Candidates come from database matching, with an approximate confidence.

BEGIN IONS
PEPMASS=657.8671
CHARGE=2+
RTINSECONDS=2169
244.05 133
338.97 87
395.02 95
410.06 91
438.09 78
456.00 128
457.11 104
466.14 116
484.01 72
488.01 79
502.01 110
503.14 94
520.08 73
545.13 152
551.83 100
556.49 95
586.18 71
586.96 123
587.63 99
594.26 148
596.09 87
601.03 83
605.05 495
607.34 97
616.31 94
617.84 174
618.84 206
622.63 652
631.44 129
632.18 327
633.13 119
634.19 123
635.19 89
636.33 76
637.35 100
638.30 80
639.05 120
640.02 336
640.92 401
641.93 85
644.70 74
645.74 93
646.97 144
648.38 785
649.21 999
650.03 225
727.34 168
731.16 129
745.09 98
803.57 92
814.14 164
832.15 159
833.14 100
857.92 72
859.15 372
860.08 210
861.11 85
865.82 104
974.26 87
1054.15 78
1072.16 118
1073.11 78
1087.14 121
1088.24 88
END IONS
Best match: QVIAATVSSDPVK (99%)
Modified residues: none
Elemental formula: C57H99N15O20
Calculated monoisotopic mass: 1313.7191 Da
Mass error: +0.4 ppm
Bonds covered: 5 of 12
Precursor neutral mass: 1313.720 Da
Residues the ladder does not order: Q1-I3, S9-K13
Ions assigned: {"b4-NH3": 395.02, "b5-NH3": 466.14, "y5": 545.13, "y6": 632.18, "y6 isotope": 633.13, "precursor-H2O++": 648.38, "y7": 731.16, "y8": 832.15, "y8 isotope": 833.14, "y10": 974.26}

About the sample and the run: Digestion enzyme: trypsin. Fragmentation by CID. The fragment scans are low resolution (about ±0.5 m/z).